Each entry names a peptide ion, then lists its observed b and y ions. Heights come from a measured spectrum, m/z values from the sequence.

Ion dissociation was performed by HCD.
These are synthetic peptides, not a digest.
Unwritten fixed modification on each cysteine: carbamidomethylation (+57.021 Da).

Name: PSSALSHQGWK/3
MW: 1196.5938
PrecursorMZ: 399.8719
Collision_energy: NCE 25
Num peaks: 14
147.113 320 y1
185.092 251 b2
328.169 103 y5++
390.214 190 y3
428.227 216 y7++
463.746 145 y8++
507.262 561 y9++
518.272 204 y4
526.251 111 b10++
543.277 117 b6
550.778 999 y10++
655.331 106 y5
742.363 287 y6
855.447 79 y7

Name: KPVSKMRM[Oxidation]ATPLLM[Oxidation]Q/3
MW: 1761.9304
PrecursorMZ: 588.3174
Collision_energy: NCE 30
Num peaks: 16
147.076 788 y1
226.155 45 b2
294.112 604 y2
325.223 54 b3
407.196 93 y3
412.255 19 b4
523.286 21 b9++
573.810 194 b10++
617.333 51 y5
622.336 75 b11++
678.878 898 b12++
735.420 999 b13++
769.399 14 y13++
808.938 293 b14++
817.925 15 y14++
1146.612 31 b10

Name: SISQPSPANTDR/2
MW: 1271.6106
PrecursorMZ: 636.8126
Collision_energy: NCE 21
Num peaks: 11
201.123 216 b2
288.155 32 b3
416.214 224 b4
429.209 150 y8++
493.239 81 y9++
536.755 253 y10++
600.299 26 b6
673.326 82 y6
760.358 46 y7
857.411 999 y8
1072.502 122 y10

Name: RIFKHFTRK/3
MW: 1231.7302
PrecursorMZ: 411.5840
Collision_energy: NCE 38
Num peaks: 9
147.113 248 y1
270.192 215 b2
276.169 333 y4++
344.698 154 y5++
404.262 369 y3
417.261 445 b3
545.356 394 b4
551.330 999 y4
688.389 277 y5

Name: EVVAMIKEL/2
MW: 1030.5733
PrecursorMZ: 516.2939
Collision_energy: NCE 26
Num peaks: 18
132.102 145 y1
229.118 603 b2
261.145 39 y2
317.186 28 y5++
328.187 167 b3
352.704 33 y6++
389.239 500 y3
399.224 107 b4
402.238 157 y7++
502.324 442 y4
530.264 55 b5
633.364 668 y5
643.348 40 b6
704.401 999 y6
771.443 21 b7
803.470 761 y7
900.486 100 b8
902.538 17 y8

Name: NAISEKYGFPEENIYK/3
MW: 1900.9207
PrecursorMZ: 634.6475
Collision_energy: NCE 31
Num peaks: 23
147.113 342 y1
186.087 541 b2
299.171 352 b3
310.176 376 y2
423.260 55 y3
446.724 572 y7++
520.258 73 y8++
537.303 125 y4
630.301 30 y10++
666.346 201 y5
694.348 240 y11++
758.870 43 y12++
795.388 195 y6
802.386 350 y13++
806.404 42 b7
858.928 217 y14++
863.426 110 b8
892.441 999 y7
894.446 74 y15++
1010.494 45 b9
1039.510 147 y8
1096.531 415 y9
1259.594 339 y10

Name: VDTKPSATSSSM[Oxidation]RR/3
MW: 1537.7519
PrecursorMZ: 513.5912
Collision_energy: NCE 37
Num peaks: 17
175.119 80 y1
215.103 119 b2
316.150 18 b3
331.220 8 y2
420.703 9 y7++
456.222 21 y8++
499.738 72 y9++
531.259 8 b11++
548.264 999 y10++
565.287 4 y4
612.312 57 y11++
662.836 101 y12++
720.349 58 y13++
739.352 5 y6
840.399 7 y7
998.468 6 y9
1095.521 6 y10

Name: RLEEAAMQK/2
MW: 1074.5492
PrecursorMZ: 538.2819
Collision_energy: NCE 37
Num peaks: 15
147.113 263 y1
270.192 13 b2
275.171 72 y2
300.161 23 b5++
335.680 20 b6++
399.235 48 b3
406.212 56 y3
477.249 20 y4
528.278 173 b4
548.286 13 y5
599.315 281 b5
670.352 999 b6
801.392 645 b7
919.455 13 y8
929.451 201 b8